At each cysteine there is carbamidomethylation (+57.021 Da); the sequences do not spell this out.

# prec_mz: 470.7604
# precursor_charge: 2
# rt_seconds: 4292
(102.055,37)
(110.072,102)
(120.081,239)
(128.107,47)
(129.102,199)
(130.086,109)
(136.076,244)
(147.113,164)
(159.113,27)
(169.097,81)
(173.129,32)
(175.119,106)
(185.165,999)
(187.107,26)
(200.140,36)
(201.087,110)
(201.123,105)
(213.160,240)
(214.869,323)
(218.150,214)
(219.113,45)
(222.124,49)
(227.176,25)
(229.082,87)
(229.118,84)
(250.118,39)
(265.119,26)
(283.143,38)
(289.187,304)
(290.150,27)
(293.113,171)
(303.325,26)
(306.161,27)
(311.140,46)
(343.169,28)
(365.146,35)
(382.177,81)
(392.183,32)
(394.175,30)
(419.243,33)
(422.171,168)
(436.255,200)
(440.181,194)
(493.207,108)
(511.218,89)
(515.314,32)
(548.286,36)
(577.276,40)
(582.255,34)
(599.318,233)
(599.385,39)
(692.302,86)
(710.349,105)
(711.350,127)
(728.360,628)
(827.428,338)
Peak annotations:
147.113	y1+
218.150	y2+
289.187	y3+
436.255	y4+
599.318	y5+
728.360	y6+
827.428	y7+
213.160	b2+
129.102	y1-H2O+
130.086	y1-NH3+
200.140	y2-H2O+
201.123	y2-NH3+
710.349	y6-H2O+
185.165	a2+
219.113	internal FA
229.118	internal VE
265.119	internal EY-CO
283.143	internal YF-CO
290.150	internal FAA
293.113	internal EY
311.140	internal YF
382.177	internal YFA
392.183	internal VEY
422.171	internal EYF-H2O
440.181	internal EYF
511.218	internal EYFA
102.055	E immonium
120.081	F immonium
136.076	Y immonium
What it could be: {"IVEYFAAK": "very strong, 99%"}
Calculated mass: 939.5066 Da
Error: -0.3 ppm
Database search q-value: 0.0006
Neutral mass: 939.506 Da

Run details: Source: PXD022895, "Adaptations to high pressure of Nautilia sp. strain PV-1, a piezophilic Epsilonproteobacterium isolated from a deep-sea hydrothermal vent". This sample is of Nautilia sp. PV-1 origin. Conditions of this sample: strain: PV-1; material: cells; genome: NZ_CP026530. Digested with trypsin. Instrument of acquisition: Q Exactive HF.